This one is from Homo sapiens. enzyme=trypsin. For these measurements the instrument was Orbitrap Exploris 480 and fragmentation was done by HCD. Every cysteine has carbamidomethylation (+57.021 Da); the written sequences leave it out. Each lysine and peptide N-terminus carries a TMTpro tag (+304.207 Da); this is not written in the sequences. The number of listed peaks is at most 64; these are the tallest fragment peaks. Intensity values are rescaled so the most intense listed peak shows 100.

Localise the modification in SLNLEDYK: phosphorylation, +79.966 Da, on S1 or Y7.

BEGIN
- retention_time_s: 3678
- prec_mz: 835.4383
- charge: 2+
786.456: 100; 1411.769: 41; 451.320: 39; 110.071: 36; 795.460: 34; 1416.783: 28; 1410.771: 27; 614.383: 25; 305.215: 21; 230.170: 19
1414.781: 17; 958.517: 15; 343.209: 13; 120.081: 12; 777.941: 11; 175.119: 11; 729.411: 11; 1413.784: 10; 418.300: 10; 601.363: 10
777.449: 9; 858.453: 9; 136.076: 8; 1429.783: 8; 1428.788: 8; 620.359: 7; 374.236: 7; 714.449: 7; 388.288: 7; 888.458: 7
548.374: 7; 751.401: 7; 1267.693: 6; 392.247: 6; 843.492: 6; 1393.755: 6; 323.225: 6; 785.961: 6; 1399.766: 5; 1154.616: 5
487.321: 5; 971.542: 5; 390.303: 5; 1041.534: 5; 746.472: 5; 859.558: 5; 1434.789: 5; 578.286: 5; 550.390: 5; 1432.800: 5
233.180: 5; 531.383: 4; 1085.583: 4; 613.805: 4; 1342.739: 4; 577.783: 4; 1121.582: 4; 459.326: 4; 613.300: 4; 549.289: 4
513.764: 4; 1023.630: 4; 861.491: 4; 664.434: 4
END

The peptide is S(ph)LNLEDYK, with the modification on S1. Fits S1, not Y7: y2 at 614.383, y3 at 729.411 and y4 at 858.453.

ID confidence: firm
Peak assignments: 451.320 y1 | 614.383 y2 | 729.411 y3 | 858.453 y4 | 971.542 y5 | 1085.583 y6 | 487.321 b2-98 | 601.363 b3-98 | 714.449 b4-98 | 843.492 b5-98 | 958.517 b6-98 | 1121.582 b7-98 | 786.456 prec-98(2+) | 136.076 Y immonium | 305.215 tag ion